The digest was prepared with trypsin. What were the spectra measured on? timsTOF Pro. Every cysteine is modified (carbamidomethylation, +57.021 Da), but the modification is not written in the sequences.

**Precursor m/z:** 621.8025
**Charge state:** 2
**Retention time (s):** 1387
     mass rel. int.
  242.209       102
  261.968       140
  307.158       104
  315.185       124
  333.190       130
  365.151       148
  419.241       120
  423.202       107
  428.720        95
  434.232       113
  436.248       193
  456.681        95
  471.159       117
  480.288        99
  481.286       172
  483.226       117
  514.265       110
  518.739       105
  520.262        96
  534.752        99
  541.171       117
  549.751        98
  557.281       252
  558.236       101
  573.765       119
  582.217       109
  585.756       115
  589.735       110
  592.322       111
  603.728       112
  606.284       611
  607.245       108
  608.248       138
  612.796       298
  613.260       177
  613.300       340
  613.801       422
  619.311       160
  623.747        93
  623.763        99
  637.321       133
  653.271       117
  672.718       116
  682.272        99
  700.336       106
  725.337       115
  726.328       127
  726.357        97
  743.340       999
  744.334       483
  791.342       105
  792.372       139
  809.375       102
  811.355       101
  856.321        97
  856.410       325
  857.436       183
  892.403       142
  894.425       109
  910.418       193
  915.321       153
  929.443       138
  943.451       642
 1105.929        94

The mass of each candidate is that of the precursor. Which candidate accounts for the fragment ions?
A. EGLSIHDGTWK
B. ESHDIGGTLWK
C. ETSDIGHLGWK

Candidate A, EGLSIHDGTWK. Tally of matched b and y ions: 10 for A, 3 for B and 3 for C.

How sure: 99%
Labelled peaks: 743.340 = y6, 943.451 = y8, 606.284 = y5, 613.801 = precursor-NH3++ isotope, 613.300 = precursor-NH3++, 856.410 = y7, 612.796 = precursor-H2O++, 557.281 = y10++, 910.418 = b9, 619.311 = b6-H2O, 892.403 = b9-H2O, 637.321 = b6, 333.190 = y2, 726.328 = y6-NH3, 725.337 = y6-H2O, 434.232 = y3, 809.375 = b8, 520.262 = y9-NH3++, 428.720 = y7++